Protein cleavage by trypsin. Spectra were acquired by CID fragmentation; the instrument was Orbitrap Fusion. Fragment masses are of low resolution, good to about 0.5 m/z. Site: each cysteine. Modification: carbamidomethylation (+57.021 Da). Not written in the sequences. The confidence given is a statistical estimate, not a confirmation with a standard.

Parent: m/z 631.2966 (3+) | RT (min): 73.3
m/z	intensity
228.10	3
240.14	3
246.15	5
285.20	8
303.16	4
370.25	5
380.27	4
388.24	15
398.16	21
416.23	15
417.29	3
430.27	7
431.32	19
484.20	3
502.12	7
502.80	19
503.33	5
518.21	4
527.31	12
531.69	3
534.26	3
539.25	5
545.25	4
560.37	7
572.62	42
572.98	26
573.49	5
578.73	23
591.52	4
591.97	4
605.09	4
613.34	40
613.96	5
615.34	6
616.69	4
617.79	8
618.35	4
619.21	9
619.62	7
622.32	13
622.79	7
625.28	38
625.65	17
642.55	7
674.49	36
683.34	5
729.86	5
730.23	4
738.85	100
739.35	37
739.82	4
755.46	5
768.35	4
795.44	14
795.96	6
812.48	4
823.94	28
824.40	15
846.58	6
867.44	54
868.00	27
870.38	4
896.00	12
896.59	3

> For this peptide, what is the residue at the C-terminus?
That is lysine (K).

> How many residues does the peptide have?
Peptide length = 17 residues.

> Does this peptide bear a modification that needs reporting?
Nope.

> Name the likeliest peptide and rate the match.
TGSGIEIDDVSFHQCVK
Probability: 0.99
Could also be: nothing close

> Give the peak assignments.
y(12) 2+ = 738.85 | y(15) 2+ = 867.44 | p-H2O 3+ = 625.28 | y(11) 2+ = 674.49 | y(14) 2+ or b(15) 2+ = 823.94 | y(15) 3+ = 578.73 | b(5)-H2O = 398.16 | y(8) 2+ = 502.80 | y(3)-H2O or a(5) = 388.24 | b(5) = 416.23 | y(13) 2+ = 795.44 | b(6)-H2O = 527.31 | y(16) 2+ = 896.00 | b(4)-H2O = 285.20 | y(10) 2+ = 617.79 | y(9) 2+ = 560.37 | b(6) = 545.25 | b(4) = 303.16 | y(4) = 534.26 | b(5) isotope = 417.29

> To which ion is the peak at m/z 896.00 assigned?
m/z 896.00 is assigned as y(16) 2+, that is, the last 16 residues (GSGIEIDDVSFHQCVK), charge 2+.